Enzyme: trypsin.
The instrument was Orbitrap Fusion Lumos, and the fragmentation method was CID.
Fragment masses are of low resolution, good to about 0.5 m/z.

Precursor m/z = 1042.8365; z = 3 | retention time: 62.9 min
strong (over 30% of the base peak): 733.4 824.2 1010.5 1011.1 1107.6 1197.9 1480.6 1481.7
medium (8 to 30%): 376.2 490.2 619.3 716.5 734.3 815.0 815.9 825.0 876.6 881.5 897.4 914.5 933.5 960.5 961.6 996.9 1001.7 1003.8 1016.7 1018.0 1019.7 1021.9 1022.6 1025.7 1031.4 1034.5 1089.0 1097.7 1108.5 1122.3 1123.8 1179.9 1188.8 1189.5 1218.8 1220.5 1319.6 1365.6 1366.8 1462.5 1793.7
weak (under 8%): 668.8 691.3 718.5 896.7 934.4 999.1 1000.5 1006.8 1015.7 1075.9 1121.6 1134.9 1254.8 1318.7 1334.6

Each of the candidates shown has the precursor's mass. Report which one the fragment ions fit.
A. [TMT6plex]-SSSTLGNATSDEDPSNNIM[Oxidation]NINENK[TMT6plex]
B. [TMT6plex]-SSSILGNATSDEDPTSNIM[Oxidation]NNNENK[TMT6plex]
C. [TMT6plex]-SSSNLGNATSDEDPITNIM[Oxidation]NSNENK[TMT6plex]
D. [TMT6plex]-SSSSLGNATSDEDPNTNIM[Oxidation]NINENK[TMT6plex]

(D)

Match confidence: 99%
What each peak is:
- y1, 376.2
- y2, 490.2
- y3, 619.3
- b5, 691.3
- y10²⁺, 718.5
- y4, 733.4
- y4 isotope, 734.3
- y12-H2O²⁺, 815.0
- y12²⁺, 824.2
- y13²⁺, 881.5
- b16²⁺, 897.4
- b8, 933.5
- b8 isotope, 934.4
- y6, 960.5
- b18-H2O²⁺, 1001.7
- y15²⁺, 1003.8
- b18²⁺, 1010.5
- b9, 1034.5
- y17²⁺, 1097.7
- y7, 1107.6
- y7 isotope, 1108.5
- b10, 1121.6
- b21²⁺, 1197.9
- y20²⁺, 1218.8
- y8, 1220.5
- b22²⁺, 1254.8
- y22²⁺, 1318.7
- y9, 1334.6
- b12, 1365.6
- b12 isotope, 1366.8
- b13, 1480.6
- b13 isotope, 1481.7